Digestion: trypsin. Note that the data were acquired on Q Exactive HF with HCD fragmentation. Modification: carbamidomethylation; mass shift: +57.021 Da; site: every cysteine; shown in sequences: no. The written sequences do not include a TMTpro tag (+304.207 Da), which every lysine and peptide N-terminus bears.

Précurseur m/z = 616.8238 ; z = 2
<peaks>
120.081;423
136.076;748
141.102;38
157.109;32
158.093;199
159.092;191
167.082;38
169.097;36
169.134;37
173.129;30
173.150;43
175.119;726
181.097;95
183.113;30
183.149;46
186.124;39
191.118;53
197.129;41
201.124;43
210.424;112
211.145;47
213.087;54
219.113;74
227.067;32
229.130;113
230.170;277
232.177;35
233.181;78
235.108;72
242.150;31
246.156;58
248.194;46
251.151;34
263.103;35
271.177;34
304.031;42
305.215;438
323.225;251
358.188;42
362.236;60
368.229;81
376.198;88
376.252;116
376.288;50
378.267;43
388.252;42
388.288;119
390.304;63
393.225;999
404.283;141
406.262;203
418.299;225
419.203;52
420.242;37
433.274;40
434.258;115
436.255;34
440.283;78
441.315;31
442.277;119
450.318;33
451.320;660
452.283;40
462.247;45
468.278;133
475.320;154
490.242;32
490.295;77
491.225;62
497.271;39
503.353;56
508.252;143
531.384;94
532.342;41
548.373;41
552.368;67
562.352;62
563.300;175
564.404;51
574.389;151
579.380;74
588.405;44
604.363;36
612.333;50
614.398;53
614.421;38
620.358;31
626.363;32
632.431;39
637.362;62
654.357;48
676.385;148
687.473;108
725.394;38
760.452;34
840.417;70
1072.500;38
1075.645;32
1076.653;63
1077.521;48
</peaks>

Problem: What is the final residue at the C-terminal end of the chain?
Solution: That is arginine (R).

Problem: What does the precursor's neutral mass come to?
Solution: Computed: 1231.633 Da. Method: (m/z − 1.00728) × 2.

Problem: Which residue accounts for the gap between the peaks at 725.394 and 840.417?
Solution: Measured gap 115.023 versus residue mass 115.027: a match to asparagine (N) with deamidation.

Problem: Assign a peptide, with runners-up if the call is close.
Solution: YWAN[+0.9840]FAR 99%

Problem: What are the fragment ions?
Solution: 393.23 -> y3, 136.08 -> immonium Y, 175.12 -> y1, 305.22 -> tag ion, 120.08 -> immonium F, 158.09 -> y1-NH3, 159.09 -> immonium W, 508.25 -> y4, 468.28 -> b1, 229.13 -> y2-NH3, 376.20 -> y3-NH3, 440.28 -> a1, 840.42 -> b4, 491.23 -> y4-NH3, 246.16 -> y2, 654.36 -> b2, 725.39 -> b3, 157.11 -> y1-H2O, 490.24 -> y4-H2O, 626.36 -> a2

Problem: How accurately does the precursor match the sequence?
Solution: +1.6 ppm, based on a calculated m/z of 616.8228.

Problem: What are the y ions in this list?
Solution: y1, y2, y3 and y4.

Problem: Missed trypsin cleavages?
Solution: Missed cleavages: none.

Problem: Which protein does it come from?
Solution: Pyrethroid hydrolase Ces2a (Ces2a, Q8K3R0), residues 489 to 495; it is shared, with other genes numbering 20.